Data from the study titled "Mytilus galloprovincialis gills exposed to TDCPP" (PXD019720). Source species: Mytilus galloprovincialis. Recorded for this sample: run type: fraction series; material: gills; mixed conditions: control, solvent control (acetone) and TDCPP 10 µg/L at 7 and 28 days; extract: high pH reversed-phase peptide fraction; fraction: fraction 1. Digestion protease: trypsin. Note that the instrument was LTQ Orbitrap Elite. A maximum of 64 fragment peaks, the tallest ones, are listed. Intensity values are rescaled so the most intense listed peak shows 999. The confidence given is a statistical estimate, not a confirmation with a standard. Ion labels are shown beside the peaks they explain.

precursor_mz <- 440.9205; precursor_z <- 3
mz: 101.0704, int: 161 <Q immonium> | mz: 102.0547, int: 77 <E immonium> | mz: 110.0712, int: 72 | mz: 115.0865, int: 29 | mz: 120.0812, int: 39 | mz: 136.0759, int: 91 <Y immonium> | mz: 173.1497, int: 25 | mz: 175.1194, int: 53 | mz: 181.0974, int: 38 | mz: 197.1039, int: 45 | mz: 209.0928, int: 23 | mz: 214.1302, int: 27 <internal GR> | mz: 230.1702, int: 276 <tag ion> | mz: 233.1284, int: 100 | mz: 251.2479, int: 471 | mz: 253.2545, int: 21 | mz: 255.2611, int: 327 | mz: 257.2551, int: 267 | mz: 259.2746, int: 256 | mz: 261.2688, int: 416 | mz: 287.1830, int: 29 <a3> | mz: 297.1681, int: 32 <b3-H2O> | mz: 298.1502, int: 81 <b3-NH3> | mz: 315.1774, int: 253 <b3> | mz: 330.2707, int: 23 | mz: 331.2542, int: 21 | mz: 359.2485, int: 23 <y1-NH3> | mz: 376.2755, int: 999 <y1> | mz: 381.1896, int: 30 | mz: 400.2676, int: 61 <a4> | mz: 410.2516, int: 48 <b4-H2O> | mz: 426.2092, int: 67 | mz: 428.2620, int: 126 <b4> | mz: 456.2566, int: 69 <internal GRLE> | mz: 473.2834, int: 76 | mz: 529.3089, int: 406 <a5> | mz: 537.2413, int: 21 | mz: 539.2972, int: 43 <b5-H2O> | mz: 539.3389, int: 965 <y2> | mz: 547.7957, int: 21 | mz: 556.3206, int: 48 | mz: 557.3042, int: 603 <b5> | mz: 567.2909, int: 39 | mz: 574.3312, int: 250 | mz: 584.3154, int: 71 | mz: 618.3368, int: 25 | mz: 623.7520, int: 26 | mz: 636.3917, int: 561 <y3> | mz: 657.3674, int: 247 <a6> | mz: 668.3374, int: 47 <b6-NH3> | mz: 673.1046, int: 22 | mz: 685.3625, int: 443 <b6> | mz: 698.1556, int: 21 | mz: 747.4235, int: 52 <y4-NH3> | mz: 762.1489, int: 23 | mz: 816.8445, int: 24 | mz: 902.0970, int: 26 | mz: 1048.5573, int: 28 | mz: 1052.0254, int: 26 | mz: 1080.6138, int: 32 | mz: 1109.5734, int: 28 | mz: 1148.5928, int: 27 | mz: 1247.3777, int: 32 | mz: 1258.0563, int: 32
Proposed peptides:
- TGRLEQPYK(+229.16) (0.99)
PTMs: a TMT 6/10/11-plex tag on K9; Monoisotopic mass: 1319.7400 Da; Precursor mass error: -0.3 ppm; Share of listed intensity explained: 64%; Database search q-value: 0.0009; Protein match: ADP/ATP translocase (MGAL_10B012675, A0A8B6GV47); Residues the ladder does not order: T1-R3